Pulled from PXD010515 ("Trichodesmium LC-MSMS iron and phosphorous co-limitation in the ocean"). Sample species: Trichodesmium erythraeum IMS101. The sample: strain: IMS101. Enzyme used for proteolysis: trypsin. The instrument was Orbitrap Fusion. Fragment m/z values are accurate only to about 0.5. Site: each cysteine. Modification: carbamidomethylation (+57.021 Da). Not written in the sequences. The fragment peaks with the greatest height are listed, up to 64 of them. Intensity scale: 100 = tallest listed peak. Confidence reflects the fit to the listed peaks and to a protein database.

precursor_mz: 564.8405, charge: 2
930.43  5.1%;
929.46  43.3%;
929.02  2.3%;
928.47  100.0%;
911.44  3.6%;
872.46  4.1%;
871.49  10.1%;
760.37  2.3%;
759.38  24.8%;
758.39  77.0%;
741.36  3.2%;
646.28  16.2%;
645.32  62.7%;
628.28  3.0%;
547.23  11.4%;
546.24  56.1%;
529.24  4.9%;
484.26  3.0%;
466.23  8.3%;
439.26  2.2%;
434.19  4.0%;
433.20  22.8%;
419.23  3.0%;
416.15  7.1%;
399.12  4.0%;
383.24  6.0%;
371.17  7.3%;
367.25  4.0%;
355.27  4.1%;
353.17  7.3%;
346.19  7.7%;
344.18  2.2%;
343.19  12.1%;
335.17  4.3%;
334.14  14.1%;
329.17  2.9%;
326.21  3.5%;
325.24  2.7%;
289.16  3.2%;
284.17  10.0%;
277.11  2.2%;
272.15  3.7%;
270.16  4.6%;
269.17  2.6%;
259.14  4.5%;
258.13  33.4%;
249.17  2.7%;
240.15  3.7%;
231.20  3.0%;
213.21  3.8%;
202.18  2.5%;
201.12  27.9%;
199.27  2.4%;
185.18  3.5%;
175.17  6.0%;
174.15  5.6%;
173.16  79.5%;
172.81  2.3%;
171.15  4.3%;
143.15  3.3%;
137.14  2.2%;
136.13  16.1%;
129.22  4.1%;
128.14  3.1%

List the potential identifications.
  TVGLLVISGNR 99%

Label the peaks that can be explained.
a2 173.16; y1 175.17; b2 201.12; b3-H2O 240.15; b3 258.13; y2-NH3 272.15; y2 289.16; y3-NH3 329.17; a4 343.19; y3 346.19; b4-H2O 353.17; b4 371.17; y4-NH3 416.15; y4 433.20; y4 13C 434.19; b5-H2O 466.23; b5 484.26; y5-NH3 529.24; y5 546.24; y5 13C 547.23; y6-NH3 628.28; y6 645.32; y6 13C 646.28; y7-NH3 741.36; y7 758.39; y7 13C 759.38; y8 871.49; y8 13C 872.46; y9 928.47

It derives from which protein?
ATP synthase gamma chain (atpG, Q112Z7), residues 77 to 87.

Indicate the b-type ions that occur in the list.
b2, b3, b4 and b5.